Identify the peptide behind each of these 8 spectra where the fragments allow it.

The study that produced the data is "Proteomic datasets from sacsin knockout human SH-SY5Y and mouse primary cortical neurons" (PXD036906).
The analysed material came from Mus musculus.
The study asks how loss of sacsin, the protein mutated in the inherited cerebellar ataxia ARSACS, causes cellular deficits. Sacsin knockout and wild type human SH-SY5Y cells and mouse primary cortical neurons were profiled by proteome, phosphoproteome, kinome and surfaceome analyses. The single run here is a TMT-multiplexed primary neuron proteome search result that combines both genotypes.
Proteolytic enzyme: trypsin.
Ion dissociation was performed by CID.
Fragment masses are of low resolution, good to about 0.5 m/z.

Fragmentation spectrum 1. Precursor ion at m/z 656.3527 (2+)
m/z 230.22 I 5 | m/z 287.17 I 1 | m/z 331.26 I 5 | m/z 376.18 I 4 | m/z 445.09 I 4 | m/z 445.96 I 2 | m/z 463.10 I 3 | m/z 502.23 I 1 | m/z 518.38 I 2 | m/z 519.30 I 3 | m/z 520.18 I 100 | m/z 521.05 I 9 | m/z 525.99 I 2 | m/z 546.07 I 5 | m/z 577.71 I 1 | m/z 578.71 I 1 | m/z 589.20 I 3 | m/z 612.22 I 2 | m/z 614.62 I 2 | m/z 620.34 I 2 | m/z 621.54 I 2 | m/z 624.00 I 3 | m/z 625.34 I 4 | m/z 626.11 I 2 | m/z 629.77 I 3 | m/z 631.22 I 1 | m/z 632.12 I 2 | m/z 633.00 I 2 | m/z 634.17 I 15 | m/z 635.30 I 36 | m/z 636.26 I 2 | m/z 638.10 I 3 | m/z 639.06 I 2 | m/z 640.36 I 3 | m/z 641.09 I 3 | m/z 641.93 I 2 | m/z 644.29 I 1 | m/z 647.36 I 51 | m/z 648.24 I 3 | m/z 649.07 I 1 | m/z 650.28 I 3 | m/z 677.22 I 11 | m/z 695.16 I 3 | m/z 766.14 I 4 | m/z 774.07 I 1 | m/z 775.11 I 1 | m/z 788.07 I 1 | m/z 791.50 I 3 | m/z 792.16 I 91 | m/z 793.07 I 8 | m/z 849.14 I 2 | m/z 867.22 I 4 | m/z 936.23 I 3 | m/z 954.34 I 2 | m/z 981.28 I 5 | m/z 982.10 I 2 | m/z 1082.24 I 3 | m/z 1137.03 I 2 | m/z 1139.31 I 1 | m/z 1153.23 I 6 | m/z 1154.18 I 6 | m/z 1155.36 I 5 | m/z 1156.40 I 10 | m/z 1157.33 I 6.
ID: (+229.16)-TNTMN(+0.98)GSK(+229.16), probability 0.99
Precursor error: +0.2 ppm | Observed mass: 1310.691 Da
Assignments: 376.18 [y1+], 463.10 [y2+], 520.18 [y3+], 635.30 [y4+], 766.14 [y5+], 867.22 [y6+], 981.28 [y7+], 546.07 [b3+], 677.22 [b4+], 792.16 [b5+], 936.23 [b7+], 647.36 [parent-H2O++], 521.05 [y3+ isotope], 636.26 [y4+ isotope], 793.07 [b5+ isotope], 982.10 [y7+ isotope]

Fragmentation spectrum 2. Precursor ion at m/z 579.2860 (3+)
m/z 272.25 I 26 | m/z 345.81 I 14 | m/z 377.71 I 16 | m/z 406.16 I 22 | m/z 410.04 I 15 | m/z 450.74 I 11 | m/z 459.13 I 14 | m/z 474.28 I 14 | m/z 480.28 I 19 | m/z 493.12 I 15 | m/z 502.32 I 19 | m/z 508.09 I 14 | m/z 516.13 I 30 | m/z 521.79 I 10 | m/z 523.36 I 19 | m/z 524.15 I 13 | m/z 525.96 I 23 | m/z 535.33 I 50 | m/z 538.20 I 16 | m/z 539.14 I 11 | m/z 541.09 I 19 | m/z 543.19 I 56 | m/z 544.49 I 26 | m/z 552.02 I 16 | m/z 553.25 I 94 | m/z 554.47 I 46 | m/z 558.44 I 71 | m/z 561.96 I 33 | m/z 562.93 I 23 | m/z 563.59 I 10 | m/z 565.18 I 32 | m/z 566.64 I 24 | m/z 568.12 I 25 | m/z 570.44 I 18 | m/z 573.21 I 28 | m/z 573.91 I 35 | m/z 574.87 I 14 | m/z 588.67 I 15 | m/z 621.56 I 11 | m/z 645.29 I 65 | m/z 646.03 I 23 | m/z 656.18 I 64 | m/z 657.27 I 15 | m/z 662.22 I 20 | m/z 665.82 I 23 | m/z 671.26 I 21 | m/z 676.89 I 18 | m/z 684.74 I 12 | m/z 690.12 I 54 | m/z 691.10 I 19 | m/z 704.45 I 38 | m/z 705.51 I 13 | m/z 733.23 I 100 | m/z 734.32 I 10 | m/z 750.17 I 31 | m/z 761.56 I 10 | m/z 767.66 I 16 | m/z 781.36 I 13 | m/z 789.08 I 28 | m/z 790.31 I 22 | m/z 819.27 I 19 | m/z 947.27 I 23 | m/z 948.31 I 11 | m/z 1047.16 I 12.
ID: (+229.16)-D(-18.01)SELYQVFHAC(+57.02)R, probability 0.70 / (+229.16)-DS(-18.01)ELYQVFHAC(+57.02)R, probability 0.15 / (+229.16)-DSE(-18.01)LYQVFHAC(+57.02)R, probability 0.05
The doubt is over which residue is modified.
Observed mass: 1734.836 Da
Assignments for the leading candidate: 406.16 [y3+], 690.12 [y5+], 789.08 [y6+], 459.13 [y7++], 656.18 [b4+], 819.27 [b5+], 947.27 [b6+], 474.28 [b6++], 665.82 [b9++], 781.36 [b11++], 272.25 [y4++ or b3++], 543.19 [y4+ or b3+], 573.21 [parent-H2O+++], 657.27 [b4+ isotope], 691.10 [y5+ isotope], 948.31 [b6+ isotope]

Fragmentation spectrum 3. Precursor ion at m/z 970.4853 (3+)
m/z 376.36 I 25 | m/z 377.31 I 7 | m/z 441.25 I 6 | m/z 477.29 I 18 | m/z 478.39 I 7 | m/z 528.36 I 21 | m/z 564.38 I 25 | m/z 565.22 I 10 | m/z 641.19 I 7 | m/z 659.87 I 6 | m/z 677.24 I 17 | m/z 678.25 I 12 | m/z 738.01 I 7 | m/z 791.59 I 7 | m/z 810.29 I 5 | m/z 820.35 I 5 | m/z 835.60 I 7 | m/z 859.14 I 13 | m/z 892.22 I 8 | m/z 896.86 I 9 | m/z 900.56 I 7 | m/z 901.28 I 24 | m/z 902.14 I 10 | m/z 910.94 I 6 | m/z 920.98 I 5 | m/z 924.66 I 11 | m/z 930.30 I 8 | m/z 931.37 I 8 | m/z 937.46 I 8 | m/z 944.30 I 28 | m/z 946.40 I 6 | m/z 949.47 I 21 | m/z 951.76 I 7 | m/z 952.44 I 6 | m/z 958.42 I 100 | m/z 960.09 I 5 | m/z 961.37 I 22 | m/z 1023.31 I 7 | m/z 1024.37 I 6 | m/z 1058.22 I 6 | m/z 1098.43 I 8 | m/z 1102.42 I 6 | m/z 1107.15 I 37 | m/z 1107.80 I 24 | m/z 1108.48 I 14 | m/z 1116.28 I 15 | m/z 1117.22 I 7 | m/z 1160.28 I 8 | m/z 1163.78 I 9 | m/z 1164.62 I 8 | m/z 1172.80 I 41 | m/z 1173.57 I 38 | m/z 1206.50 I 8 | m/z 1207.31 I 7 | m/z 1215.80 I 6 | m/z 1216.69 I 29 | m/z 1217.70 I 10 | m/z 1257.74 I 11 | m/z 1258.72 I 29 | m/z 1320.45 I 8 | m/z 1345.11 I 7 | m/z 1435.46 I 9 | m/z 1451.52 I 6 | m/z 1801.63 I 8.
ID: (+229.16)-TEDSEQDGDLDGPVIDESVLSTK(+229.16) with an M+2 precursor, probability 0.90
Observed mass: 2908.434 Da (M+2 peak)
Assignments: 376.36 [y1+], 477.29 [y2+], 564.38 [y3+], 677.24 [y4+], 1107.80 [y8+], 937.46 [y16++], 791.59 [b5+], 1206.50 [b9+], 958.42 [b16++], 1116.28 [b19++], 1172.80 [b20++], 835.60 [b14-H2O++], 892.22 [b15-H2O++], 949.47 [b16-H2O++], 1107.15 [b19-H2O++], 1163.78 [b20-H2O++], 1257.74 [b22-H2O++], 901.28 [b15++ or b6-H2O+], 377.31 [y1+ isotope], 478.39 [y2+ isotope], 565.22 [y3+ isotope], 1207.31 [b9+ isotope]

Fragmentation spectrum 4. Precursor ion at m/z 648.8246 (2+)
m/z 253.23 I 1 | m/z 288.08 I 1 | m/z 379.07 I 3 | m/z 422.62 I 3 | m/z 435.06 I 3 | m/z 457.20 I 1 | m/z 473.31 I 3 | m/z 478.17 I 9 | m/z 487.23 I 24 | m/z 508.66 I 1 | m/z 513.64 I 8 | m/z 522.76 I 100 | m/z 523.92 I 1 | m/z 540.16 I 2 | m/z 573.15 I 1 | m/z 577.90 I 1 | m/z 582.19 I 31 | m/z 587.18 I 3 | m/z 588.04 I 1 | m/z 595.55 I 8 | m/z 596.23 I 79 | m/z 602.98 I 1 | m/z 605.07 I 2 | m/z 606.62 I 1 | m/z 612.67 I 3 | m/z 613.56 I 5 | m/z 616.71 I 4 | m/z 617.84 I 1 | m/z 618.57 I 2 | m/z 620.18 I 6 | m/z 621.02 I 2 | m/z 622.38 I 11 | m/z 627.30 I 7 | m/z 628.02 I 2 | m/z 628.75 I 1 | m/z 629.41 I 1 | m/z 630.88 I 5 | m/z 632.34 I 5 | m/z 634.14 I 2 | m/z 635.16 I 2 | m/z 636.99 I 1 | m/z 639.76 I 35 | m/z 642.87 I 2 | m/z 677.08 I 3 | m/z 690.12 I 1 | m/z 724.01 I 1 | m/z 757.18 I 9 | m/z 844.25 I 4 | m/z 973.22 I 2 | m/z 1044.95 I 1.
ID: (+229.16)-NLYHSEAFS, probability 0.99
Precursor error: -0.2 ppm | Observed mass: 1295.635 Da
Assignments: 677.08 [y6+], 620.18 [b3+], 757.18 [b4+], 379.07 [b4++], 844.25 [b5+], 422.62 [b5++], 973.22 [b6+], 487.23 [b6++], 522.76 [b7++], 596.23 [b8++], 435.06 [y4-H2O+], 478.17 [b6-H2O++], 639.76 [parent-H2O++], 621.02 [b3+ isotope]

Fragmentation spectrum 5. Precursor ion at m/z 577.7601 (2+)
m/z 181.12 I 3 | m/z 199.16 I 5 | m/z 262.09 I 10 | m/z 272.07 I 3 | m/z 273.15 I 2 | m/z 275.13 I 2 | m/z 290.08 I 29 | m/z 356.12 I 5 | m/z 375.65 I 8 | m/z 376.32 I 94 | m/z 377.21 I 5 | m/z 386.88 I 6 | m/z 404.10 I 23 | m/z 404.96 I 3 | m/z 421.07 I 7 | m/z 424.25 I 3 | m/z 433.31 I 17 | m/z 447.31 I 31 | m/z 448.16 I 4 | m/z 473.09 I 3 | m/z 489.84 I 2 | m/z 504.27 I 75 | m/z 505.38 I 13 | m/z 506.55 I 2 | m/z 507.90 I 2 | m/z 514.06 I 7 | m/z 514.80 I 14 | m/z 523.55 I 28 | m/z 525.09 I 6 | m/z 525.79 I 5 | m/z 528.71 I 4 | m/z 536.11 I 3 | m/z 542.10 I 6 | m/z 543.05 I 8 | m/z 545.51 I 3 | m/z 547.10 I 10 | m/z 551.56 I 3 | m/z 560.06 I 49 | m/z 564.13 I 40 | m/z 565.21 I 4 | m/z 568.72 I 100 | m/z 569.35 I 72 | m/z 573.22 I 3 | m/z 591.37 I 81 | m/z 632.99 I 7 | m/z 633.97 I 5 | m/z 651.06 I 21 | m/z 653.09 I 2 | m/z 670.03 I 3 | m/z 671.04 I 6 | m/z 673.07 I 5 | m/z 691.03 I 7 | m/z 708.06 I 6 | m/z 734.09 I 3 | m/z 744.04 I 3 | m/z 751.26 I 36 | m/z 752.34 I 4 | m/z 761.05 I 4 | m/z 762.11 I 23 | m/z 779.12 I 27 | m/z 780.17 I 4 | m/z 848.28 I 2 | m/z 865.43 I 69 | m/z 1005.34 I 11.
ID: C(+57.02)ENC(+57.02)SGAK(+229.16), probability 0.99
Precursor error: -0.2 ppm | Observed mass: 1153.506 Da
Assignments: 447.31 [y2+], 504.27 [y3+], 591.37 [y4+], 751.26 [y5+], 865.43 [y6+], 433.31 [y6++], 290.08 [b2+], 404.10 [b3+], 564.13 [b4+], 651.06 [b5+], 779.12 [b7+], 272.07 [b2-H2O+], 547.10 [b4-NH3+], 762.11 [b7-NH3+], 262.09 [a2+], 536.11 [a4+], 376.32 [y1+ or y5++], 568.72 [parent-H2O++], 404.96 [b3+ isotope], 448.16 [y2+ isotope], 505.38 [y3+ isotope], 565.21 [b4+ isotope], 752.34 [y5+ isotope], 780.17 [b7+ isotope]

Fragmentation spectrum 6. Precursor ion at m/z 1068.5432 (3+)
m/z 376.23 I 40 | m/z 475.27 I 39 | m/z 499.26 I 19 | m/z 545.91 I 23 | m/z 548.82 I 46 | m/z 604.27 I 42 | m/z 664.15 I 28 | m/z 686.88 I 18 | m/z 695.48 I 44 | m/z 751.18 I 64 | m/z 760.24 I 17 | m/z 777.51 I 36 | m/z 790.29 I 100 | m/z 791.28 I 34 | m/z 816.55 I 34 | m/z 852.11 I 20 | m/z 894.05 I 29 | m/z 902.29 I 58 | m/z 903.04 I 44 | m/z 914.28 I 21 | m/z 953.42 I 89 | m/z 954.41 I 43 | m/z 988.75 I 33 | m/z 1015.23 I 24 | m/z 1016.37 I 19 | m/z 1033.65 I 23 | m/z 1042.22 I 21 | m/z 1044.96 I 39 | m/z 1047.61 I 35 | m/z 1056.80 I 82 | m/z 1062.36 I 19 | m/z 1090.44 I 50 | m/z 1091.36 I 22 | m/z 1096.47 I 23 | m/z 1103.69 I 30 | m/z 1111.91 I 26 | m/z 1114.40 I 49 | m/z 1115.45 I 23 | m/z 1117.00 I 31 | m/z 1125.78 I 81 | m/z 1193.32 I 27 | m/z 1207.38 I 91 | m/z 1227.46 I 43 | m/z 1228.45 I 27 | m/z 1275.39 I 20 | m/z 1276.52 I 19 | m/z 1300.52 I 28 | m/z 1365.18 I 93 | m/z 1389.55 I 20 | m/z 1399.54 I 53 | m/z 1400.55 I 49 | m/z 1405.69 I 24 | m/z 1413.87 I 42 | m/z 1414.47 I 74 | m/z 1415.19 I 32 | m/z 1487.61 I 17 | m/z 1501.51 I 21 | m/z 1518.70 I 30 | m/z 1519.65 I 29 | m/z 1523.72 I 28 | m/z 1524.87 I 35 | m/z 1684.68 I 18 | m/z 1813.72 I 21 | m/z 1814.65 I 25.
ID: (+229.16)-FTGESYTVLGDTAIENGQHYWEVK(+229.16) with an M+1 precursor, probability 0.99
Observed mass: 3202.608 Da (M+1 peak)
Assignments: 376.23 [y1+], 475.27 [y2+], 604.27 [y3+], 790.29 [y4+], 953.42 [y5+], 1090.44 [y6+], 545.91 [y6++], 1275.39 [y8+], 1389.55 [y9+], 695.48 [y9++], 1518.70 [y10+], 760.24 [y10++], 816.55 [y11++], 852.11 [y12++], 902.29 [y13++], 988.75 [y15++], 1044.96 [y16++], 664.15 [b4+], 914.28 [b6+], 1015.23 [b7+], 1114.40 [b8+], 1227.46 [b9+], 1399.54 [b11+], 1684.68 [b14+], 1813.72 [b15+], 1056.80 [b18++], 1125.78 [b19++], 1207.38 [b20++], 1300.52 [b21++], 1414.47 [b23++], 1501.51 [y10-NH3+], 1096.47 [b8-H2O+], 777.51 [b13-H2O++], 751.18 [b5+ or b12++], 1062.36 [parent-H2O+++], 791.28 [y4+ isotope], 954.41 [y5+ isotope], 1016.37 [b7+ isotope], 1091.36 [y6+ isotope], 1115.45 [b8+ isotope], 1228.45 [b9+ isotope], 1276.52 [y8+ isotope], 1400.55 [b11+ isotope], 1519.65 [y10+ isotope], 1814.65 [b15+ isotope]

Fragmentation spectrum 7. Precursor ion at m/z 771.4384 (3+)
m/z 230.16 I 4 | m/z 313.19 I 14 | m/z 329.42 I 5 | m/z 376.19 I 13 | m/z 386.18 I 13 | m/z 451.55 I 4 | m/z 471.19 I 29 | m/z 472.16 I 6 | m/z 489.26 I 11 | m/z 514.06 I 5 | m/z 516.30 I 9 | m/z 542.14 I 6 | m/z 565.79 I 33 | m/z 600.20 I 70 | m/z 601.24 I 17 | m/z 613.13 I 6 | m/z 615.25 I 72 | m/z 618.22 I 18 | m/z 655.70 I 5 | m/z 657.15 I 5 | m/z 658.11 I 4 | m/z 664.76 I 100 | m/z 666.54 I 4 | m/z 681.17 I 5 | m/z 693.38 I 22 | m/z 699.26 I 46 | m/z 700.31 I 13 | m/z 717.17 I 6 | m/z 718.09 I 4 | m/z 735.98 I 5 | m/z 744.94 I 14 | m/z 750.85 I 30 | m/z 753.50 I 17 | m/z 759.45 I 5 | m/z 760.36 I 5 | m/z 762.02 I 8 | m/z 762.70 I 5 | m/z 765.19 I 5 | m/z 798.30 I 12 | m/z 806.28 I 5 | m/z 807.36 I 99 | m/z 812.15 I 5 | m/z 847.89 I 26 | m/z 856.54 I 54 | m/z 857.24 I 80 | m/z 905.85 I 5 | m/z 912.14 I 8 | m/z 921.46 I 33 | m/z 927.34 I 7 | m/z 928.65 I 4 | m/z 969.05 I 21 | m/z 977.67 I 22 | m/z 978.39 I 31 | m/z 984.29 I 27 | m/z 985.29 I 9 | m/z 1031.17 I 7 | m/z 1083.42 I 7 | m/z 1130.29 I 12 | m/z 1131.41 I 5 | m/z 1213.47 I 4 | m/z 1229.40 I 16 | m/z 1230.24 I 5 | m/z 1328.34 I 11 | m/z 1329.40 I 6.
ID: unidentified
Observed mass: 2311.293 Da

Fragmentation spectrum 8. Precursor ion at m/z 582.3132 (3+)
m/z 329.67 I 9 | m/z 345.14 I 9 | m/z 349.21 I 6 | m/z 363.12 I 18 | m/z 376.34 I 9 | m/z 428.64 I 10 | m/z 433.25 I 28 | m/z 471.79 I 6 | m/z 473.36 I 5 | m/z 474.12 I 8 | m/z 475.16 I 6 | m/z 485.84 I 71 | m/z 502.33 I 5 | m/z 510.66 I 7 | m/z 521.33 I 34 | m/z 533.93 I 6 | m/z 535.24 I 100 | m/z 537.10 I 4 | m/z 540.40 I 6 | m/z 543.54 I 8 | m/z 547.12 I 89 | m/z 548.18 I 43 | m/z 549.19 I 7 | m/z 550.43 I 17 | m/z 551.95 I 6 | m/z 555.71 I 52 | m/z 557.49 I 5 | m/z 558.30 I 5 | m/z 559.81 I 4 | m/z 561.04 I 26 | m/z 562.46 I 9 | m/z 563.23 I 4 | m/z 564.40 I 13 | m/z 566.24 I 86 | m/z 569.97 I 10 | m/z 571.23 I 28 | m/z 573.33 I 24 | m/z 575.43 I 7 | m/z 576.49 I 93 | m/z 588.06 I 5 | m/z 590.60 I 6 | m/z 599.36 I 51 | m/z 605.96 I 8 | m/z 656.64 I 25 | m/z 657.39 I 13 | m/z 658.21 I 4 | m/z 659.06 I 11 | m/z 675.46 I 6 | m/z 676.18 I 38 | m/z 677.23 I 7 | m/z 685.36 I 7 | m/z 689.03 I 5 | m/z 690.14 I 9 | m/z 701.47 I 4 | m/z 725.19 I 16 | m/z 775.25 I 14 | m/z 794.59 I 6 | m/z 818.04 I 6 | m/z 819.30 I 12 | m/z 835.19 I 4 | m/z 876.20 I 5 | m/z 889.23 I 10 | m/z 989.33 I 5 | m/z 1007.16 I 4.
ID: (+229.16)-LNMHMNVQN(+0.98)GK(+229.16), probability 0.98
Precursor error: +0.7 ppm | Observed mass: 1743.918 Da
Assignments: 433.25 [y2+], 548.18 [y3+], 676.18 [y4+], 775.25 [y5+], 889.23 [y6+], 510.66 [y7++], 725.19 [b4+], 363.12 [b4++], 428.64 [b5++], 485.84 [b6++], 535.24 [b7++], 599.36 [b8++], 656.64 [b9++], 685.36 [b10++], 576.49 [parent-H2O+++], 549.19 [y3+ isotope], 677.23 [y4+ isotope]